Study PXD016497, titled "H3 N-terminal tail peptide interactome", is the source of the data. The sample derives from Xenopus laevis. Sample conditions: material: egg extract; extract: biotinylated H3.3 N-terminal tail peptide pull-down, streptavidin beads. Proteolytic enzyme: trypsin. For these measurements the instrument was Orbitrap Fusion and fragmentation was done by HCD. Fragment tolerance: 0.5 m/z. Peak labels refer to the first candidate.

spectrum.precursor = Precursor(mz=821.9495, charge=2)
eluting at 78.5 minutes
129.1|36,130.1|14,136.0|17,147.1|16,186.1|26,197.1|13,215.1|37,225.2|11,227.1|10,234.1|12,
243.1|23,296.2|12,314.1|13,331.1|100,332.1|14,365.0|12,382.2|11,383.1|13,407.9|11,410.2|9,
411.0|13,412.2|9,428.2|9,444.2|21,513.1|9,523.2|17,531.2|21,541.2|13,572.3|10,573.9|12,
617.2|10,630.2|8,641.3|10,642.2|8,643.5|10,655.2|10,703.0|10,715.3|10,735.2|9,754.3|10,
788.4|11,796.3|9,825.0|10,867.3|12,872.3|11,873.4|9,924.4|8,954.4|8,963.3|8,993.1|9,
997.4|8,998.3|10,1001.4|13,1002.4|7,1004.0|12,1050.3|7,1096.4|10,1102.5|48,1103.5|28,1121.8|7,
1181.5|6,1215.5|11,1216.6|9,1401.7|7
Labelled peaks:
* 147.1 = y1 +K
* 234.1 = y2 +S
* 331.1 = y3 +P
* 444.2 = y4 +I
* 531.2 = y5 +S
* 630.2 = y6 +V
* 872.3 = y8 +LE
* 1001.4 = y9 +E
* 1102.5 = y10 +T
* 1215.5 = y11 +I
* 243.1 = b2 +EL
* 314.1 = b3 +A
* 428.2 = b4 +N
* 541.2 = b5 +I
* 129.1 = y1-H2O
* 296.2 = b3-H2O
* 410.2 = b4-H2O
* 523.2 = b5-H2O
* 754.3 = b7-NH3
* 867.3 = b8-NH3
* 1181.5 = b11-H2O
* 215.1 = a2
* 1002.4 = y9 M+1
* 1103.5 = y10 M+1
* 1216.6 = y11 M+1
Putative peptide: ELANITELEVSIPSK (confident)
Mods: none
Chemical formula: C72H123N17O26
Monoisotopic mass: 1641.8825 Da
Bonds covered: 12 of 14
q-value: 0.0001
Organism: Xenopus laevis